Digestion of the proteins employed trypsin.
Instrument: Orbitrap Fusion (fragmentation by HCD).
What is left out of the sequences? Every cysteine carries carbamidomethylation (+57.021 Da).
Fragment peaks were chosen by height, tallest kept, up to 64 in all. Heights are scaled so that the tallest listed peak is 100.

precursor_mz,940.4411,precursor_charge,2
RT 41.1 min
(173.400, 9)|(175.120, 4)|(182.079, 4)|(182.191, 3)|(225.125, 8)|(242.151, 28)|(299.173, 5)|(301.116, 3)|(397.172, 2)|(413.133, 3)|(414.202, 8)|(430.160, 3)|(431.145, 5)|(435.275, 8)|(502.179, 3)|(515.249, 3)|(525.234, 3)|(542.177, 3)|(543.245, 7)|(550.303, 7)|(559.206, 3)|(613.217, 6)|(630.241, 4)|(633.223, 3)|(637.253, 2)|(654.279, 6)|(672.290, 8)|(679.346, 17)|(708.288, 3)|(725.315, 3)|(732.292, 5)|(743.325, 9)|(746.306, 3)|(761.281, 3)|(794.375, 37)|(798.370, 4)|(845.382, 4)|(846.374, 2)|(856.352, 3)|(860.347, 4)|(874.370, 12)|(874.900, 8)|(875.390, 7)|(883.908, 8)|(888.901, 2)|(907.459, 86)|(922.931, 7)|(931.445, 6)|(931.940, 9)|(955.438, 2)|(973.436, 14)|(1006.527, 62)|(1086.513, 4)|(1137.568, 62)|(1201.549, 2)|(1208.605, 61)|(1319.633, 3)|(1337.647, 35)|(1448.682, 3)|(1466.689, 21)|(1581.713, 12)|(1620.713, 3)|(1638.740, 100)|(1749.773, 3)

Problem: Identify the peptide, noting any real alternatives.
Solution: LQGDEEAMVLDEDFLR [very strong, 99%]

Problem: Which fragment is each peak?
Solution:
* 175.120 = y1
* 435.275 = y3
* 550.303 = y4
* 679.346 = y5
* 794.375 = y6
* 907.459 = y7
* 1006.527 = y8
* 1137.568 = y9
* 1208.605 = y10
* 1337.647 = y11
* 1466.689 = y12
* 1581.713 = y13
* 1638.740 = y14
* 883.908 = y15++
* 242.151 = b2
* 299.173 = b3
* 414.202 = b4
* 543.245 = b5
* 672.290 = b6
* 743.325 = b7
* 874.370 = b8
* 973.436 = b9
* 1086.513 = b10
* 1201.549 = b11
* 1319.633 = y11-H2O
* 1448.682 = y12-H2O
* 1749.773 = y15-NH3
* 874.900 = y15-H2O++
* 875.390 = y15-NH3++
* 225.125 = b2-NH3
* 397.172 = b4-NH3
* 525.234 = b5-H2O
* 654.279 = b6-H2O
* 725.315 = b7-H2O
* 856.352 = b8-H2O
* 515.249 = a5
* 846.374 = a8
* 931.445 = parent-H2O++
* 931.940 = parent-NH3++
* 301.116 = int(QGD)
* 430.160 = int(QGDE)
* 431.145 = int(GDEE)